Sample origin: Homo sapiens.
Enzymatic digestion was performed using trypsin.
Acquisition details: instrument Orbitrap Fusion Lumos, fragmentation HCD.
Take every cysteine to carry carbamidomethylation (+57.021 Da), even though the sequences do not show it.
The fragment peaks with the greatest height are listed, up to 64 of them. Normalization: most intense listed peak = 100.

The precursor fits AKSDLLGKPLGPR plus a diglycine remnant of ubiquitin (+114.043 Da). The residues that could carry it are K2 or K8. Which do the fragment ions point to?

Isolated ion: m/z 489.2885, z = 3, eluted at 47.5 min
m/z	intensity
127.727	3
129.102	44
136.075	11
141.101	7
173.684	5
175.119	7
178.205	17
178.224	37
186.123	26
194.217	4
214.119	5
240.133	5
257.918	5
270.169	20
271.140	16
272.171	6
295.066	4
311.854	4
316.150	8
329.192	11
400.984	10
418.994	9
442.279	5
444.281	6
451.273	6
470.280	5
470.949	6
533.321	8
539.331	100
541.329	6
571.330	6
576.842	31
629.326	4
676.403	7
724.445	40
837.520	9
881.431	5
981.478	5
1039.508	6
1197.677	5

K2 carries the modification: AK[GG]SDLLGKPLGPR. K2 accounts for y11++ at 576.842, y7 at 724.445 and y8 at 837.520, which K8 cannot do.

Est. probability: 99%
Ion assignments: 539.331 (y5); 724.445 (y7); 576.842 (y11++); 186.123 (internal-GK); 270.169 (y5++); 329.192 (y3); 837.520 (y8); 316.150 (internal-SDL); 533.321 (y10++); 175.119 (y1); 272.171 (y2); 442.279 (y4); 629.326 (b5)